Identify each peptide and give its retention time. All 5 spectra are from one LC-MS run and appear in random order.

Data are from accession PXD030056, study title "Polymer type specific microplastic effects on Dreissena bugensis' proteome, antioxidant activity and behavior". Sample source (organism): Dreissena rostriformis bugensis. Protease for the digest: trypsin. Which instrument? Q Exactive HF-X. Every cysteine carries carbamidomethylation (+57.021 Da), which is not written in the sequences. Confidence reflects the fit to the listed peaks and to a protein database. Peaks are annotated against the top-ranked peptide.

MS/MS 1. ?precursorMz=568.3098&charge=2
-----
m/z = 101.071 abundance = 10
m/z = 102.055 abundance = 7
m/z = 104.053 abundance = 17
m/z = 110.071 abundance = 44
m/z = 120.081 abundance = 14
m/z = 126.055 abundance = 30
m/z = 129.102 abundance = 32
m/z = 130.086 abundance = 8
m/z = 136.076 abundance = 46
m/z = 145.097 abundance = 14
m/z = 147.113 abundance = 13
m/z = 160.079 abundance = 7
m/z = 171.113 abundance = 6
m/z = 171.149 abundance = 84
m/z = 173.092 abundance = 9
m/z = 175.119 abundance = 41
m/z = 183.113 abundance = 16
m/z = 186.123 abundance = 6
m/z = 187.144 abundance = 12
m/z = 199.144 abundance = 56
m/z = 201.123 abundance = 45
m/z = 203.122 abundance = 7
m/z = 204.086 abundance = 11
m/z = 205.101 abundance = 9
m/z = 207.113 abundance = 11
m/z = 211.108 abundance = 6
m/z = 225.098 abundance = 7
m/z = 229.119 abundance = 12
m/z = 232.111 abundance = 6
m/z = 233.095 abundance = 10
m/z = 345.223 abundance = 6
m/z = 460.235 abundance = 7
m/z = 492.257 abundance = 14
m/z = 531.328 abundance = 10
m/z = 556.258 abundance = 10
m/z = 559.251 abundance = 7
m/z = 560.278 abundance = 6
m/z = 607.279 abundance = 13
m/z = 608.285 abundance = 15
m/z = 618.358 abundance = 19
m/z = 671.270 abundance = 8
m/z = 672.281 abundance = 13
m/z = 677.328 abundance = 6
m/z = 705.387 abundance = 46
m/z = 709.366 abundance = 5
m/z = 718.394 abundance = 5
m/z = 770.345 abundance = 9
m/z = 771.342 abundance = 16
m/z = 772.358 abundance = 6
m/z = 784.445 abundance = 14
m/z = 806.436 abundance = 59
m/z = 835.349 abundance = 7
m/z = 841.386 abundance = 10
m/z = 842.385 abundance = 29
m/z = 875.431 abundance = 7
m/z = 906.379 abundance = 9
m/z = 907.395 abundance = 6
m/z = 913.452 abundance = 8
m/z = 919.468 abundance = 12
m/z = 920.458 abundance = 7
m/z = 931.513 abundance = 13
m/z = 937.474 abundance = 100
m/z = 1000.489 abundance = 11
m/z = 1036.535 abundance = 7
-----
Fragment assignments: y1 +R (175.119), y3 +AV (345.223), y5 +SV (531.328), y6 +S (618.358), y7 +S (705.387), y8 +T (806.436), y9 +M (937.474), y10 +V (1036.535), b2 +VV (199.144), y9-H2O (919.468), y9-NH3 (920.458), y9-H2O++ (460.235), a2 (171.149), internal VA (171.113), internal MT-CO (205.101), internal MT (233.095), Imm-M (104.053)
Proposed peptides:
- VVMTSSSVAVR (secure)
Recorded at 55.3 min

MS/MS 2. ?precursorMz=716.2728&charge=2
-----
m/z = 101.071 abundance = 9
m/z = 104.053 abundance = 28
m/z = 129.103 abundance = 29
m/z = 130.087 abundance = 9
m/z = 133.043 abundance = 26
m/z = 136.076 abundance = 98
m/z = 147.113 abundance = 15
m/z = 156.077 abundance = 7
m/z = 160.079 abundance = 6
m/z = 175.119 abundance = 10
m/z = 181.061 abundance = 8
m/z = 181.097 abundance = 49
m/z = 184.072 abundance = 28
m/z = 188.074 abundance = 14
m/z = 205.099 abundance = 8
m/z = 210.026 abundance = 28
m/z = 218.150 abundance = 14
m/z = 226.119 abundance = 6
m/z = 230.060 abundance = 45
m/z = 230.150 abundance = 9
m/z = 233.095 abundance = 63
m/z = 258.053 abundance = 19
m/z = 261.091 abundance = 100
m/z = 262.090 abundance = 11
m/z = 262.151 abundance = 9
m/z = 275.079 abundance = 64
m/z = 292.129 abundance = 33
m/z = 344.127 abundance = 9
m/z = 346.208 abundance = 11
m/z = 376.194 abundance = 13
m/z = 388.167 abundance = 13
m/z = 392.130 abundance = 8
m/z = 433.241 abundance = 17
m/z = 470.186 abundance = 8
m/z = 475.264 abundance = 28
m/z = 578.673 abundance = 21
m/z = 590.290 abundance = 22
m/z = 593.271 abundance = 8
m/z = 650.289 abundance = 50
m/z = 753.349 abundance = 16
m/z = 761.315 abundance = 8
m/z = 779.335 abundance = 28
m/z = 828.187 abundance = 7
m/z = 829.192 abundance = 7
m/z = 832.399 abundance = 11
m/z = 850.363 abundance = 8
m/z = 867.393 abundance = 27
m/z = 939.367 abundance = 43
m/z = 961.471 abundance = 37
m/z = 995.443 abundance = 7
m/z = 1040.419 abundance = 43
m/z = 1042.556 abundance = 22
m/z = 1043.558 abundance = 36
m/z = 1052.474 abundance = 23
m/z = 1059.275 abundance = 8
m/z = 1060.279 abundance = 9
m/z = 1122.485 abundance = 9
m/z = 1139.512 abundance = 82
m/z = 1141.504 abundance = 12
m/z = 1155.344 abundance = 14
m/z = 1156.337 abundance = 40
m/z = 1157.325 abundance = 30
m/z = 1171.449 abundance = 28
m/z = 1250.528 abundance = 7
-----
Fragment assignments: y1 +K (147.113), y2 +A (218.150), y4 +GA (346.208), y5 +S (433.241), y6 +C (593.271), y7 +G (650.289), y8 +E (779.335), y9 +C (939.367), y9++ (470.186), y10 +T (1040.419), y11 +M (1171.449), b2 +ME (261.091), b3 +M (392.130), y1-H2O (129.103), y1-NH3 (130.087), a2 (233.095), Imm-M (104.053), Imm-C(cam) (133.043)
Proposed peptides:
- MEMTCEGCSGAAK (secure)
Recorded at 40.7 min

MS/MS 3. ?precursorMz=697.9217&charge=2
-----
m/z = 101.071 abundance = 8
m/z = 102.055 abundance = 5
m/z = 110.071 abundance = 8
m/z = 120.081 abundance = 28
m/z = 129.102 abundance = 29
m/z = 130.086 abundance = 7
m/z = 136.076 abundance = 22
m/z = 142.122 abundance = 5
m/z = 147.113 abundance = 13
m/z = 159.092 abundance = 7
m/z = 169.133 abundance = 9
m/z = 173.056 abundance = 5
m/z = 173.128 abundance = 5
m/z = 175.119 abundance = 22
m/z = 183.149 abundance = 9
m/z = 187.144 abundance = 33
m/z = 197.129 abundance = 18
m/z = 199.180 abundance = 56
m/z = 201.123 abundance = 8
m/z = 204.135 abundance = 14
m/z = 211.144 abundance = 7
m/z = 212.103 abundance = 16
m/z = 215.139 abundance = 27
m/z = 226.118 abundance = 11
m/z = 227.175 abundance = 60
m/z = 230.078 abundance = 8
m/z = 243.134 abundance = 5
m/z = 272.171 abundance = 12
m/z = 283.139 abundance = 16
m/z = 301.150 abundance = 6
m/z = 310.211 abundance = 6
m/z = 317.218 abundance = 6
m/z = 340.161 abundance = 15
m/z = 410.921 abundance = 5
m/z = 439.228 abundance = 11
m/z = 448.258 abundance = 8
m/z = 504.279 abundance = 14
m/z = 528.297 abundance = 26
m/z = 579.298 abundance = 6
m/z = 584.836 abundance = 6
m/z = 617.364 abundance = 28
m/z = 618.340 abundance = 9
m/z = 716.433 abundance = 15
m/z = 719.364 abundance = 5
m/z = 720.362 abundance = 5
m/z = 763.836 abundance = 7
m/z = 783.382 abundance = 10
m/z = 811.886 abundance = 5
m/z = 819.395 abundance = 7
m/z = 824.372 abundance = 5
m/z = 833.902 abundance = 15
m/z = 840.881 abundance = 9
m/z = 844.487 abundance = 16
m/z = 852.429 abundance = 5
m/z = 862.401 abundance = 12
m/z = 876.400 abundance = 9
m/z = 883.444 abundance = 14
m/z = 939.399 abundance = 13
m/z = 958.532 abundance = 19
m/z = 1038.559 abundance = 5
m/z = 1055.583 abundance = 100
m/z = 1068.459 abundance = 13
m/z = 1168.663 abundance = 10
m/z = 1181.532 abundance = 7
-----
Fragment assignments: y1 +R (175.119), y4 +SLE (504.279), y5 +I (617.364), y6 +V (716.433), y7 +Q (844.487), y8 +N (958.532), y9 +P (1055.583), y9++ (528.297), y10 +I (1168.663), y10++ (584.836), b2 +LI (227.175), y9-NH3 (1038.559), a2 (199.180), internal IS-CO (173.128), internal IP-CO (183.149), internal IS (201.123), internal IP (211.144), internal PN (212.103), internal LE (243.134), internal PNQ (340.161), internal PNQV (439.228), Imm-Q (101.071), Imm-E (102.055)
Proposed peptides:
- LIIPNQVISLER (secure)
Probably co-isolated: LTLEDNMMMLGK [z=2] - y1 (147.113), y2 (204.135), b2 (215.139), y3 (317.218), y4 (448.258), y5 (579.298), y9 (1068.459), y10 (1181.532)
Recorded at 114.8 min

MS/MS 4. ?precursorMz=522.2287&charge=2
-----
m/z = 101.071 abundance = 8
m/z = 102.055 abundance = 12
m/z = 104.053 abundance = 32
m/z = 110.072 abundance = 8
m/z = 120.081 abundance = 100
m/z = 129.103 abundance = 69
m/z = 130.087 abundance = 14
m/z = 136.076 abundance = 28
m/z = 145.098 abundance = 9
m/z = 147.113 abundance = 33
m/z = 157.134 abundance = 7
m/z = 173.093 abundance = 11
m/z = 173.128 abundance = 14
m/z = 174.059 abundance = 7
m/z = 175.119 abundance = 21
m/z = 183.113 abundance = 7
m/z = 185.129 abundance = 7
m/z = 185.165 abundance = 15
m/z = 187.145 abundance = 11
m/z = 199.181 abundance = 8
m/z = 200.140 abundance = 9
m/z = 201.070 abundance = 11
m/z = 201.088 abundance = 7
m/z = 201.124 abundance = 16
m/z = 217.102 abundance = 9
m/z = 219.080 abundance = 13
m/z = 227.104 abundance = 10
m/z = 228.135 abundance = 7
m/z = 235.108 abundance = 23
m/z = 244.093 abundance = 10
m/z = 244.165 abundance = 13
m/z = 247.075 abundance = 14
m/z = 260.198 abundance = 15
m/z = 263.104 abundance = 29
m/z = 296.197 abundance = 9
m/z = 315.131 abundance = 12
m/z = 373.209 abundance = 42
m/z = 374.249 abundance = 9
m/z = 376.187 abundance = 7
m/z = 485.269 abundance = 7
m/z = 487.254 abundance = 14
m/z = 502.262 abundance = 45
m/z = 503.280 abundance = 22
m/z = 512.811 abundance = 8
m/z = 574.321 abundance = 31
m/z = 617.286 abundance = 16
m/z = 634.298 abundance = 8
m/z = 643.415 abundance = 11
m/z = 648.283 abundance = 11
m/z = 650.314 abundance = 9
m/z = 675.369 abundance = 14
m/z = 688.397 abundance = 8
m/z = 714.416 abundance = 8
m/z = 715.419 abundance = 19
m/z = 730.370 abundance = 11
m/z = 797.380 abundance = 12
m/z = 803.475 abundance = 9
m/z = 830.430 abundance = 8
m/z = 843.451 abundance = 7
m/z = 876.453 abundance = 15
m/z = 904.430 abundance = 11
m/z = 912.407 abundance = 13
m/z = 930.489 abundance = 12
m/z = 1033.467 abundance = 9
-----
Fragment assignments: y1 +K (147.113), y3 +PE (373.209), y4 +N (487.254), y5 +Y (650.314), y6 +F (797.380), y7 +D (912.407), b2 +MD (247.075), y1-H2O (129.103), y1-NH3 (130.087), a2 (219.080), Imm-E (102.055), Imm-M (104.053), Imm-F (120.081), Imm-Y (136.076)
Proposed peptides:
- MDFYNPEK (secure)
Recorded at 71.9 min

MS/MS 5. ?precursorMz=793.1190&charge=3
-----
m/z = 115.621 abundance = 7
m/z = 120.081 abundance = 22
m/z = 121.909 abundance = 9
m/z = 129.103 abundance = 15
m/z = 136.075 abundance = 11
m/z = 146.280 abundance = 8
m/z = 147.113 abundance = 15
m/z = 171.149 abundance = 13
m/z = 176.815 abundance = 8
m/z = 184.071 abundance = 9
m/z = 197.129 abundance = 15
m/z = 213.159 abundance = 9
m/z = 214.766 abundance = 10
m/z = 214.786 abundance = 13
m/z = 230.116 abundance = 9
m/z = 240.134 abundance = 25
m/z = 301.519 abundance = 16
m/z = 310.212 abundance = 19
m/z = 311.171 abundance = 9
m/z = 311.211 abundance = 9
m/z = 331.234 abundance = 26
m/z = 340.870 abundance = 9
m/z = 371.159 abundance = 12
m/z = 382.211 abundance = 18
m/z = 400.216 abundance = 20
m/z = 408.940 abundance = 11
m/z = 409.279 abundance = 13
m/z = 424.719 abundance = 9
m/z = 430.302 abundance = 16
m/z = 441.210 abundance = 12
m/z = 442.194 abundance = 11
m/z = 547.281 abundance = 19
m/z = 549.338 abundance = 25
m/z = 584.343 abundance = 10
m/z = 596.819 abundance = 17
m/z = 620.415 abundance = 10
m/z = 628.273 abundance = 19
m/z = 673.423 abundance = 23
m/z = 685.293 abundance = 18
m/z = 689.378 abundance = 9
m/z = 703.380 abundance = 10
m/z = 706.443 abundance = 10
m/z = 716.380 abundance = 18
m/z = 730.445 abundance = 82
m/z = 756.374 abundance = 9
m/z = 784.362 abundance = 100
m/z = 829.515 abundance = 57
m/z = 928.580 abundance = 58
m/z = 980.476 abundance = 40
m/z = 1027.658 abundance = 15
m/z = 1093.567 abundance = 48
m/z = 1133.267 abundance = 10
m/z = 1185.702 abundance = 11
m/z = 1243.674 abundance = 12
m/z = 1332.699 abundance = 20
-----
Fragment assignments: y1 +K (147.113), y3 +LA (331.234), y4 +V (430.302), y7 +ATA (673.423), y8 +G (730.445), y9 +V (829.515), y10 +V (928.580), y11 +V (1027.658), b4 (371.159), b5 +A (442.194), b6 +W (628.273), b7 +G (685.293), b8 +V (784.362), b10 +PV (980.476), b11 +L (1093.567), y1-H2O (129.103), b14-H2O (1332.699), internal VP (197.129), internal VL (213.159), internal PVL (310.212), internal VPVL (409.279)
Proposed peptides:
- PGSEAWGVPVLVGTVVVGATAVLAK (secure)
Recorded at 182.4 min